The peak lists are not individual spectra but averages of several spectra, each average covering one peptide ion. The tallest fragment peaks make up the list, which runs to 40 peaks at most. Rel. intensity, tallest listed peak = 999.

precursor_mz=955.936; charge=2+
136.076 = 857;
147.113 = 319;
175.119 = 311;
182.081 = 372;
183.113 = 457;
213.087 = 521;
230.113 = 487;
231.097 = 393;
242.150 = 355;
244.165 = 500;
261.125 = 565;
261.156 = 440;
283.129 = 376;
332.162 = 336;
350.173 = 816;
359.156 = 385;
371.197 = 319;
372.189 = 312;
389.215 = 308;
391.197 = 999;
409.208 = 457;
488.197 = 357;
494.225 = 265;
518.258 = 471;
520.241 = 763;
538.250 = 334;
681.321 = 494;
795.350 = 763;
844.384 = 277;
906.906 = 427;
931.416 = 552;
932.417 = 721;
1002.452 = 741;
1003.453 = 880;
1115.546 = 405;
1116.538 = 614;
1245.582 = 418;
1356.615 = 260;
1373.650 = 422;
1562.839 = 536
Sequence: Q[Gln->pyro-Glu]PVTEQEIASYYEQN[Deamidated]K, medium, 75%; else Q[Gln->pyro-Glu]PVTEQ[Deamidated]EIASYYEQNK, very low, 10%
Source protein: Periplasmic chaperone PpiD (ppiD, P0ADY1)
Location: 207-222
Protein's organism: Escherichia coli
Peak annotations, assuming the first: 136.076 is immonium Y, 147.113 is y1, 359.156 is internal TEQ, 371.197 is internal QEI, 372.189 is y3-H2O, 391.197 is b4-H2O, 409.208 is b4, 520.241 is b5-H2O, 538.250 is b5, 795.350 is b7, 932.417 is y7, 1003.453 is y8, 1116.538 is y9, 1245.582 is y10, 1356.615 is y11-NH3, 1373.650 is y11

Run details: Sample from Escherichia coli. Fragmented using HCD.